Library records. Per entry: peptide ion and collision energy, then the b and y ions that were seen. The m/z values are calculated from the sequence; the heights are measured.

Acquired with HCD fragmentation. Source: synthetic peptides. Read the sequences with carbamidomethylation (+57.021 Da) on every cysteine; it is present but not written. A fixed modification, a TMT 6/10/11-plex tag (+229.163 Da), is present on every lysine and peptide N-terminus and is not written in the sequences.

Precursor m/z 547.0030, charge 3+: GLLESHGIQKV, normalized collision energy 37
118.086 1 y1
287.192 5 b1
400.276 23 b2
433.750 47 b6++
455.787 21 y6++
462.261 100 b7++
475.344 93 y2
513.360 24 b3
518.803 13 b8++
582.832 9 b9++
603.403 74 y3
642.402 78 b4
716.487 29 y4
729.434 79 b5
773.508 77 y5
866.493 4 b6

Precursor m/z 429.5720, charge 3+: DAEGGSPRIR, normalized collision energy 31
175.119 90 y1
271.182 17 y4++
288.203 17 y2
343.209 7 y6++
345.197 30 b1
371.720 100 y7++
416.234 59 b2
436.241 7 y8++
471.759 70 y9++
500.256 35 b8++
545.277 80 b3
556.799 14 b9++
602.298 24 b4
659.320 53 b5
746.352 19 b6

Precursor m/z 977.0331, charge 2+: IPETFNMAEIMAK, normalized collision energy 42
343.254 100 b1
376.276 55 y1
440.307 5 b2
447.313 48 y2
569.350 16 b3
578.353 47 y3
670.397 11 b4
691.437 30 y4
817.466 8 b5
820.480 18 y5
891.517 19 y6
931.509 19 b6
1022.558 9 y7
1062.549 7 b7
1133.586 6 b8
1136.600 7 y8
1262.629 9 b9
1283.669 3 y9
1375.713 2 b10
1384.717 2 y10
1610.812 4 y12

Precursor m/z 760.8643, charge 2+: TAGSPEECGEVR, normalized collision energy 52
175.119 100 y1
274.187 70 y2
331.218 49 b1
402.255 33 b2
459.276 43 b3
460.251 6 y4
546.308 65 b4
620.282 11 y5
643.361 2 b5
749.325 7 y6
772.404 16 b6
901.446 5 b7
975.420 2 y8

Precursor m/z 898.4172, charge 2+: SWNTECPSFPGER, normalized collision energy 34
175.119 95 y1
304.162 12 y2
317.202 99 b1
361.183 6 y3
458.236 100 y4
503.282 38 b2
605.304 17 y5
617.324 44 b3
692.336 8 y6
718.372 26 b4
789.389 57 y7
847.415 65 b5
949.420 52 y8
1007.445 51 b6
1078.462 14 y9
1104.498 2 b7
1179.510 19 y10
1191.530 19 b8
1293.553 23 y11
1338.599 18 b9
1479.632 14 y12
1621.715 4 b12

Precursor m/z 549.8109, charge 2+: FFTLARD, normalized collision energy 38
361.183 11 y3
377.239 48 b1
474.267 13 y4
483.292 41 b6++
524.307 38 b2
575.315 22 y5
625.355 100 b3
722.383 48 y6
738.439 83 b4
809.476 48 b5

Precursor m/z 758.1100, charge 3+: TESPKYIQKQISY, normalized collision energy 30
269.113 19 y2
331.218 39 b1
460.260 77 b2
501.305 48 b5++
547.292 55 b3
582.837 77 b6++
639.379 100 b7++
703.408 74 b8++
863.519 65 y10++
867.514 94 y5
907.035 48 y11++
946.066 26 b10++
971.556 29 y12++
995.572 45 y6
1108.656 19 y7

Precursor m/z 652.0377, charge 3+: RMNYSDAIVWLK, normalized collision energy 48
193.639 10 b1++
259.160 2 b2++
316.181 12 b3++
376.276 75 y1
386.271 17 b1
397.713 4 b4++
441.229 10 b5++
489.360 44 y2
498.742 100 b6++
517.312 6 b2
534.261 5 b7++
631.355 8 b3
675.439 12 y3
774.508 4 y4
794.418 3 b4
881.450 7 b5
996.477 87 b6
1067.514 12 b7

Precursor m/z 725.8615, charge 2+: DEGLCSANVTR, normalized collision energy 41
175.119 100 y1
276.167 19 y2
345.197 71 b1
375.235 11 y3
474.240 37 b2
489.278 8 y4
531.261 75 b3
560.315 13 y5
644.345 71 b4
647.347 21 y6
804.376 38 b5
807.378 18 y7
891.408 38 b6
962.445 27 b7
977.483 40 y9
1076.488 45 b8
1106.526 54 y10
1175.556 4 b9